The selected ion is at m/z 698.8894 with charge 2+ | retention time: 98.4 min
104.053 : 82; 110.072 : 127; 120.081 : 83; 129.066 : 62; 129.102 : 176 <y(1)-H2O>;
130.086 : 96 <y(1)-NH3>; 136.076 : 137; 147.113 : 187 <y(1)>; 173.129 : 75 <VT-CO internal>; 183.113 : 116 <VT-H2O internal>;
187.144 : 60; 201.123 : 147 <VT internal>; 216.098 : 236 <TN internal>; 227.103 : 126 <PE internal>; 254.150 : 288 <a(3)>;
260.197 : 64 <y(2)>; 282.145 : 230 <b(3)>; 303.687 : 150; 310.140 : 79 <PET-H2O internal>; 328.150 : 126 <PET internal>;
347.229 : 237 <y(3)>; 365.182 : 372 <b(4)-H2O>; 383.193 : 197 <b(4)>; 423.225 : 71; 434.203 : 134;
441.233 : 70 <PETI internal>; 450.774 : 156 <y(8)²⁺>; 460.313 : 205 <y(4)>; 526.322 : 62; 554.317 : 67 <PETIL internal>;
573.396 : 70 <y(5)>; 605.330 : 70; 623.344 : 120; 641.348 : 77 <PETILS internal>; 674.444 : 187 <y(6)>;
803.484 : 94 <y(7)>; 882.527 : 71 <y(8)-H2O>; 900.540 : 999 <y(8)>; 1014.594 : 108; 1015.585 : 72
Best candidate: [-17.0265]-QAVTNPETILSIK (prob. 99%)
Formula: C62H105N15O21 | Backbone bonds with an ion: 10 of 12 | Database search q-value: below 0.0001 | Protein: Chaperone protein DnaK (dnaK, O06942) | Species: Streptococcus mutans | Precursor neutral mass: 1395.764 Da

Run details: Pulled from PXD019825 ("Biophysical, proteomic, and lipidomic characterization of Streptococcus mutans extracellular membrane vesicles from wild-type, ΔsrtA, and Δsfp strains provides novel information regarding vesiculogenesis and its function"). The biological material was derived from Streptococcus mutans serotype C. The sample: material: cytoplasmic membrane; medium: Terleckyj defined medium; genotype: wild type. Proteolysis: trypsin. The data come from Q Exactive HF.